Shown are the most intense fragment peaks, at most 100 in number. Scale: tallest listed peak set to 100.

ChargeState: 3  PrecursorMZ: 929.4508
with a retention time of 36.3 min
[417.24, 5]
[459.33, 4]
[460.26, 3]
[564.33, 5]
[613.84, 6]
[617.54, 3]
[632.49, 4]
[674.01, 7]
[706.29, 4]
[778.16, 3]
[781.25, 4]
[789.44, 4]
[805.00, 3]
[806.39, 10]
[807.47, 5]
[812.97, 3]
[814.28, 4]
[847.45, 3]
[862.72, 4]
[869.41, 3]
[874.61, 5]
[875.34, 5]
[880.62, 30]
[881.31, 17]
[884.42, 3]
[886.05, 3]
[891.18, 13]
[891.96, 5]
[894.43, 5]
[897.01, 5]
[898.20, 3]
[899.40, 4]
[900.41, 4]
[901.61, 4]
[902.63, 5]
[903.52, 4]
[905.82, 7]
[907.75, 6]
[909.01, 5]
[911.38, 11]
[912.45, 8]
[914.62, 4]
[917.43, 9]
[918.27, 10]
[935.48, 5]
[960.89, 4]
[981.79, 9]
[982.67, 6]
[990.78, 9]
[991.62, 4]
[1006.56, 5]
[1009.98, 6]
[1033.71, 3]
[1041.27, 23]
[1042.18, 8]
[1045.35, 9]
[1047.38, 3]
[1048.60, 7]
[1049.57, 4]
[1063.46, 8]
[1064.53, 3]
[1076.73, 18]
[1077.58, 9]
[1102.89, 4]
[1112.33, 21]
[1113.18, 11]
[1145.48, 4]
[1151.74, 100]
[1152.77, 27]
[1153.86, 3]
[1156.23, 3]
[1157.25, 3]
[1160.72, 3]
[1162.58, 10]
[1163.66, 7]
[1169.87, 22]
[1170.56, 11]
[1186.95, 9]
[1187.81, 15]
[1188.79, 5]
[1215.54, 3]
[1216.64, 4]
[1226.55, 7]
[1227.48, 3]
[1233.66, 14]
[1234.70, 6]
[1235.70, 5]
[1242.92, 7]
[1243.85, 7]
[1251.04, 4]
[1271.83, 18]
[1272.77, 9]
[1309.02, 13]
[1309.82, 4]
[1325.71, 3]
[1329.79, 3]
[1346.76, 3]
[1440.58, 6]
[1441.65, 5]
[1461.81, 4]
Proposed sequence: FPGFDAATQAGYVDIANIEC[Propionamide]TAGQKK
Match confidence: fairly confident
Mods: propionamide on C20
Molecular formula: C123H188N32O40S
Monoisotopic mass: 2785.3381 Da
Matched intensity: 36%
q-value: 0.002
From protein: Uncharacterized lipoprotein Rv2585c (Rv2585c, P9WL77)
Protein positions: 133-158
Protein's organism: Mycobacterium tuberculosis
Precursor neutral mass: 2785.331 Da
Order taken from the database: G3-F4, T8-A10, I18-E19, T21-K26
Peak labels: 880.62 (y25+++) | 1041.27 (y19++) | 1169.87 (y22++) | 1112.33 (y21++) | 1271.83 (y24++) | 1076.73 (y20++) | 1233.66 (y11+) | 891.18 (y16++) | 806.39 (y7+) | 1162.58 (y10+) | 1045.35 (b11-H2O+) | 990.78 (y18++ or b19++) | 1063.46 (b11+) | 1048.60 (y9+) | 1226.55 (b12+) | 1163.66 (y10+ isotope) | 1440.58 (b14+) | 1234.70 (y11+ isotope) | 1441.65 (b14+ isotope) | 1006.56 (b10+) | 564.33 (b5+) | 1049.57 (y9+ isotope) | 1461.81 (y13+) | 706.29 (b7+) | 632.49 (y6+) | 1064.53 (b11+ isotope) | 1227.48 (b12+ isotope) | 1346.76 (y12+) | 1325.71 (b13+)

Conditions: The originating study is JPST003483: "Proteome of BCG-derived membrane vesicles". Biological source: Mycobacterium tuberculosis variant bovis BCG. Sample conditions: strain: BCG; material: membrane vesicles; extract: SDS-PAGE in-gel tryptic digest. Digested with trypsin. Mass spectrometer: LTQ Orbitrap Velos Pro. Fragment m/z values are accurate only to about 0.5.